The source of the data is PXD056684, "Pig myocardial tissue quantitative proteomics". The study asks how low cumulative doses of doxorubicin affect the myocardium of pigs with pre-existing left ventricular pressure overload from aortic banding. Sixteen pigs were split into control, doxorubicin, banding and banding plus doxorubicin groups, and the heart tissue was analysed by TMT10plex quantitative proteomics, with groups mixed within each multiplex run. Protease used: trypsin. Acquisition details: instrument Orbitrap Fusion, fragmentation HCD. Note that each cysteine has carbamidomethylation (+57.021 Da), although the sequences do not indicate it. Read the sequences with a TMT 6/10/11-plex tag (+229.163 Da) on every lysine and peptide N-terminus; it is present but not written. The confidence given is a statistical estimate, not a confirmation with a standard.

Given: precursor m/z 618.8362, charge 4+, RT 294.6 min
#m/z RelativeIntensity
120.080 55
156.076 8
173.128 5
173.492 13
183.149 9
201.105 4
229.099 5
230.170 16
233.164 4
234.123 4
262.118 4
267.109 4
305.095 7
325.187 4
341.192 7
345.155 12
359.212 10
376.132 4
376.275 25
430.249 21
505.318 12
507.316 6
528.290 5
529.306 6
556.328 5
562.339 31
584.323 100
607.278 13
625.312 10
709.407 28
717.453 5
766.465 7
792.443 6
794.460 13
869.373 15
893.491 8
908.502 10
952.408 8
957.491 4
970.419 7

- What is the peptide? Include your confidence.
  EAPGPINFTVFLTM[Oxidation]FGEK
P(correct): 0.99

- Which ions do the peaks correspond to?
  y1 at 376.275; y2 at 505.318; y3 at 562.339; y4 at 709.407; y6 at 957.491; b1 at 359.212; b2 at 430.249; b4 at 584.323; b6 at 794.460; b7 at 908.502; y5-CH4SO at 792.443; y6-CH4SO at 893.491; a4 at 556.328; a6 at 766.465; int. NF-CO at 234.123; int. NF at 262.118; int. PIN at 325.187; imm. F at 120.080; intact tag at 230.170

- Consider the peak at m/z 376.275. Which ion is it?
  At m/z 376.275 the ion is y1, which denotes the last residue (K), charge 1+.

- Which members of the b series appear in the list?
  b1, b2, b4, b6 and b7.